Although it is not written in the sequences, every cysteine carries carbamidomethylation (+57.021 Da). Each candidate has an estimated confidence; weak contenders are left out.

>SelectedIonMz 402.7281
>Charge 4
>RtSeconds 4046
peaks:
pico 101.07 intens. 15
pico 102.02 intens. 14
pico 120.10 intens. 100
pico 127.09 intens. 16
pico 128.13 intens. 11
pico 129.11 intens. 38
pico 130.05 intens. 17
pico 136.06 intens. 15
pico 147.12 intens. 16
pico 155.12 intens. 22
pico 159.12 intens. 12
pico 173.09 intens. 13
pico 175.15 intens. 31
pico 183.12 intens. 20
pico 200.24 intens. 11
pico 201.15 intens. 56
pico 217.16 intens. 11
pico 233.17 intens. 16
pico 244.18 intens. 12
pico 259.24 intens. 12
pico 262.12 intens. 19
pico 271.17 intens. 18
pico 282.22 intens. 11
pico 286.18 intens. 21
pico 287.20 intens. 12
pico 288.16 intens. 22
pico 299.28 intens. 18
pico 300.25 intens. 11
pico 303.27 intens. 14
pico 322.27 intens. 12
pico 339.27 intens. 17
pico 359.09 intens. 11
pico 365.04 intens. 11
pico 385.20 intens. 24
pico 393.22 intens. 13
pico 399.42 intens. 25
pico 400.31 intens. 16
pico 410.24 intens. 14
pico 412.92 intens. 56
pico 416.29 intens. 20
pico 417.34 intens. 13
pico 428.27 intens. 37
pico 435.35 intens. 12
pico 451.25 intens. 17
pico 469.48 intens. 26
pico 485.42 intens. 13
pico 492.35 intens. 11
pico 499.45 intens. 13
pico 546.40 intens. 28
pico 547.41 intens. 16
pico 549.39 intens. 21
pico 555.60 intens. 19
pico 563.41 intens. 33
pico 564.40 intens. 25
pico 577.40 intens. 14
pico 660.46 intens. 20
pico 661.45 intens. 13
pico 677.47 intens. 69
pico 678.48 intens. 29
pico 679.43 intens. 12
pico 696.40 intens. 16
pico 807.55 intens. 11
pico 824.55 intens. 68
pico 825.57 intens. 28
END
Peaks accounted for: 147.12 = y1 | 303.27 = y2 | 416.29 = y3 | 563.41 = y4 | 677.47 = y5 | 339.27 = y5^2+ | 824.55 = y6 | 412.92 = y6^2+ | 469.48 = y7^2+ | 555.60 = y9^2+ | 299.28 = b3 | 428.27 = b4 | 129.11 = y1-H2O | 286.18 = y2-NH3 | 660.46 = y5-NH3 | 410.24 = b4-H2O | 200.24 = a2 | 282.22 = b3-NH3 or y4^2+ | 546.40 = y4-NH3 or y9-H2O^2+ | 120.10 = imm(F) | 678.48 = y5 iso1 | 825.57 = y6 iso1
Top candidate: KVAEAGDIFNFLRK (98%)
Mods: none
Molecular formula: C74H118N20O20
Theoretical neutral mass: 1606.8831 Da
Matched intensity: 50%
Bond coverage: 10 of 13
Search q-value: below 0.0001

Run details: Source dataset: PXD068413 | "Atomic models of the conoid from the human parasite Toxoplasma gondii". Biological source: Toxoplasma gondii. The digestion used trypsin. Spectra from Orbitrap Eclipse. MS2 resolution: low (0.5 m/z tolerance).